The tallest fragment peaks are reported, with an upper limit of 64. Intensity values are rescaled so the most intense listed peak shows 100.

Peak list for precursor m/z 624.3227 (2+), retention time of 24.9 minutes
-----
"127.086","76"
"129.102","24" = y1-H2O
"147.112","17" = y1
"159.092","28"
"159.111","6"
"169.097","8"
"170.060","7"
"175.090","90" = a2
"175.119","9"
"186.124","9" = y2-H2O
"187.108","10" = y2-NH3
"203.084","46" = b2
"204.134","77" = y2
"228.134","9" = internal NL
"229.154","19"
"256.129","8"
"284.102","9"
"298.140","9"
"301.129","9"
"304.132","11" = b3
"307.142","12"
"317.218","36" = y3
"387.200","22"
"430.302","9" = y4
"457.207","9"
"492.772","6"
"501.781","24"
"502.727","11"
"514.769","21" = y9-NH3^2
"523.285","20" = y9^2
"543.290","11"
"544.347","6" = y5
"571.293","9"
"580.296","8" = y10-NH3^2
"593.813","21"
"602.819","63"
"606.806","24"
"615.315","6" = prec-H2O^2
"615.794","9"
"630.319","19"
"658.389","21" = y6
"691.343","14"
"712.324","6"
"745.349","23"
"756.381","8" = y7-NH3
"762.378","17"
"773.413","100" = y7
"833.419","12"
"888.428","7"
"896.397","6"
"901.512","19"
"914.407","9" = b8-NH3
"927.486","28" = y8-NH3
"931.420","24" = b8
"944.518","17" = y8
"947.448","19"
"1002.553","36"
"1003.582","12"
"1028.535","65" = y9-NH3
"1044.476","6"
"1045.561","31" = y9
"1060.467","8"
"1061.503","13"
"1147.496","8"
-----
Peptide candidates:
1. AMTK[Carbamyl]DNNLLGK (90%)
Modifications: carbamylation on K4 | Formula: C51H90N16O18S | Monoisotopic mass: 1246.6340 Da | Precursor mass error: -2.5 ppm | Share of listed intensity explained: 52% | Cleavages seen: 9 of 10 | Order not fixed by the main ion series: A1-M2

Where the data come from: The sample analysed here came from Homo sapiens. Proteomic analysis of colon biopsy tissue from ulcerative colitis patients, comparing responders and non-responders to infliximab, and severe versus mild disease without infliximab history. The aim is to identify candidate drug targets and predictors of non-response to infliximab. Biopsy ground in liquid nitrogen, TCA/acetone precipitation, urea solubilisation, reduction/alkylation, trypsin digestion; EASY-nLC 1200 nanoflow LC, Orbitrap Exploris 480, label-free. Recorded for this sample: material: colon biopsy tissue; clinical group: severe ulcerative colitis; treatment: none (no infliximab history). Proteins were proteolysed with trypsin. Instrument: Orbitrap Exploris 480 (fragmentation by HCD).